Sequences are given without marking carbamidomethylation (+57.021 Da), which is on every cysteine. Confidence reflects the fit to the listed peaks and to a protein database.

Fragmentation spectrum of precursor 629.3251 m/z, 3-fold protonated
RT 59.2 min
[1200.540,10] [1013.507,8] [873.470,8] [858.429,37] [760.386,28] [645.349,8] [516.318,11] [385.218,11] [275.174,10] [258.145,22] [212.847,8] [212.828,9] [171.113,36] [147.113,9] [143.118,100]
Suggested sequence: AVDALRDNGTLDELQQK (fairly high, 90%)
Molecular formula: C78H132N24O30
Theoretical neutral mass: 1884.9541 Da
Precursor mass error: -0.3 ppm
Bond coverage: 7 of 16
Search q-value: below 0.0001
Order not shown by the fragments: A1-V2, D3-T10, L14-Q15
Fragment matches: 143.118 a2, 147.113 y1, 171.113 b2, 258.145 a3, 275.174 y2, 385.218 y3-H2O, 516.318 y4, 645.349 y5, 760.386 y6, 858.429 y15^2, 873.470 y7, 1013.507 b10

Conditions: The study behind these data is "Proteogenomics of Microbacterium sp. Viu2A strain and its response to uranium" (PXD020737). Sample source (organism): Microbacterium sp. Recorded for this sample: strain: Viu2A. Cleaved with trypsin. Mass spectrometer: Q Exactive HF.